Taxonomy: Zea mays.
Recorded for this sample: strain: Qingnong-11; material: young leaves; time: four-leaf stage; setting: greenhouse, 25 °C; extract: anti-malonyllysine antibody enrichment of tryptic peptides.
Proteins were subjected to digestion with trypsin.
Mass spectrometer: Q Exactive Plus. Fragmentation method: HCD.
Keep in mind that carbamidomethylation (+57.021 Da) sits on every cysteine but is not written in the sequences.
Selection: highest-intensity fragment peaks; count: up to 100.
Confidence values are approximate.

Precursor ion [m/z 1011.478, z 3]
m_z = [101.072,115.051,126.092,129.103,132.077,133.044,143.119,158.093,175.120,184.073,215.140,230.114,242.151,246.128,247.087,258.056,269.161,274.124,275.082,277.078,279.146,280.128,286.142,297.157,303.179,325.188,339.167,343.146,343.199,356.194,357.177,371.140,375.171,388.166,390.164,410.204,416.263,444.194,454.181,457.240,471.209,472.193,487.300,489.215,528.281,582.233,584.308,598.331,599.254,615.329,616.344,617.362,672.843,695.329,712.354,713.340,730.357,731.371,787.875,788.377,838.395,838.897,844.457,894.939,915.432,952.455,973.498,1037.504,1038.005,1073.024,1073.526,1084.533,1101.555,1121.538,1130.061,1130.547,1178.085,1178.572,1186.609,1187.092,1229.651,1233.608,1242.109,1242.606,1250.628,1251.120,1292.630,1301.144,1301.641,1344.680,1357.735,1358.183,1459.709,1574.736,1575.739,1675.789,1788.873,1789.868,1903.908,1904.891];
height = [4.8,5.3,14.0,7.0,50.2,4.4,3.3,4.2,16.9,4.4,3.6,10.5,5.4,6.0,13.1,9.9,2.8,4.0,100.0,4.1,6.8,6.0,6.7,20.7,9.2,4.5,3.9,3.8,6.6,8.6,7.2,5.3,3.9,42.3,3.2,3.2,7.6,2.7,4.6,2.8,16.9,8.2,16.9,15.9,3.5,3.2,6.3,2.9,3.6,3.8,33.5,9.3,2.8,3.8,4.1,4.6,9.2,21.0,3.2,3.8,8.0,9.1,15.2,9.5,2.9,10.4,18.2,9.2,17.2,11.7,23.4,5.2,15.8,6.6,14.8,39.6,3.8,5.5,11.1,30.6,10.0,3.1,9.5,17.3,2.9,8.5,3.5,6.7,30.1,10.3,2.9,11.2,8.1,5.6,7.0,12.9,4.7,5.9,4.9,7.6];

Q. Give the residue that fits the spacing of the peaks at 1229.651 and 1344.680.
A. The interval measures 115.029 and matches aspartate (D), residue mass 115.027.

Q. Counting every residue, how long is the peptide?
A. 25 residues.

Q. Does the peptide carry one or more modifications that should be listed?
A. Yes, the peptide carries malonylation on K9.

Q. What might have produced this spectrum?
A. NCLTQLNAK(+86.00)DITDDDKQELDEALQR (0.99)

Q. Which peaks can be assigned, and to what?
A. y1 +R (175.120); y2 +Q (303.179); y3 +L (416.263); y4 +A (487.300); y5 +E (616.344); y6 +D (731.371); y7 +L (844.457); y8 +E (973.498); y9 +Q (1101.555); y10 +K (1229.651); y10++ (615.329); y11 +D (1344.680); y11++ (672.843); y12 +D (1459.709); y13 +D (1574.736); y13++ (787.875); y14 +T (1675.789); y14++ (838.395); y15 +I (1788.873); y15++ (894.939); y16 +D (1903.908); y16++ (952.455); b2 +NC (275.082); b3 +L (388.166); b4 +T (489.215); b6 +QL (730.357); b8 +NA (915.432); y1-NH3 (158.093); y5-H2O (598.331); y9-NH3 (1084.533); b2-NH3 (258.056); b3-NH3 (371.140); b4-NH3 (472.193); b6-H2O (712.354); a2 (247.087); internal-LT (215.140); internal-TQ (230.114); internal-QL (242.151); internal-CL-CO (246.128); internal-CL (274.124); internal-AK(+86.00) (286.142); internal-LTQ-H2O (325.188); internal-LTQ (343.199); internal-QLN (356.194); internal-CLT (375.171); internal-TQLN (457.240); imm. Q (101.072); imm. C(cam) (133.044); y13++ 13C (788.377); y14++ 13C (838.897); y13 13C (1575.739); y15 13C (1789.868); y16 13C (1904.891)

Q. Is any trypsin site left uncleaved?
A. The count is 1, after K16.

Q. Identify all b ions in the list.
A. b2, b3, b4, b6 and b8.

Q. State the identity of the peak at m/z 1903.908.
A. The peak at m/z 1903.908 is assigned to y16, which represents the last 16 residues (DITDDDKQELDEALQR), charge 1+.

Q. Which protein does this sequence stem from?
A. Phosphoenolpyruvate carboxylase 1 (PEP1, P04711), residues 195 to 219; the same sequence is also encoded elsewhere (other genes: 4).